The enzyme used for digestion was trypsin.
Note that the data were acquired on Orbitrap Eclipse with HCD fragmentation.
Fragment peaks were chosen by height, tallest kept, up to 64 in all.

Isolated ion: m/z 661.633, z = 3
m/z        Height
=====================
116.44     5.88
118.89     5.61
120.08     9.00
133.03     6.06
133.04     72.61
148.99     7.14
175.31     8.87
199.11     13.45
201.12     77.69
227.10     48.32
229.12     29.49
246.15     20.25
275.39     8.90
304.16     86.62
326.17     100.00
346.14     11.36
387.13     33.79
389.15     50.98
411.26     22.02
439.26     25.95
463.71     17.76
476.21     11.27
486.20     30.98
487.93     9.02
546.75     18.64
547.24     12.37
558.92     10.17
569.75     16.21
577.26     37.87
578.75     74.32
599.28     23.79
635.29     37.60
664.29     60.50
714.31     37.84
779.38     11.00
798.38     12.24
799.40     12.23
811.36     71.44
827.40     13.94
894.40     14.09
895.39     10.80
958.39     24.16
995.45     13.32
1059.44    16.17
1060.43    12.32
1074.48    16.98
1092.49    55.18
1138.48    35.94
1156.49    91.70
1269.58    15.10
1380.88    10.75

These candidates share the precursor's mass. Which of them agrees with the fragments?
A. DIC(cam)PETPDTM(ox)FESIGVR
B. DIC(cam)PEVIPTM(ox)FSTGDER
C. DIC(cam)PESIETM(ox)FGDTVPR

Candidate B. Matching b and y ions: 3 for A, 16 for B and 3 for C.

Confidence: almost certain
Annotated peaks: y2 at 304.16; y4 at 476.21; y5 at 577.26; y6 at 664.29; y7 at 811.36; y8 at 958.39; y9 at 1059.44; y10 at 1156.49; y10^2+ at 578.75; y11 at 1269.58; y11^2+ at 635.29; b2 at 229.12; b3 at 389.15; b4 at 486.20; b6 at 714.31; b7 at 827.40; y8-64 at 894.40; y10-64 at 1092.49; y10-18 at 1138.48; y10-64^2+ at 546.75; y10-18^2+ at 569.75; a2 at 201.12; a7 at 799.40; internal PT at 199.11; internal PE at 227.10; internal PEV at 326.17; internal PTM(ox) at 346.14; internal C(cam)PE at 387.13; internal VIPT at 411.26; internal PEVI at 439.26; immonium F at 120.08; immonium C(cam) at 133.04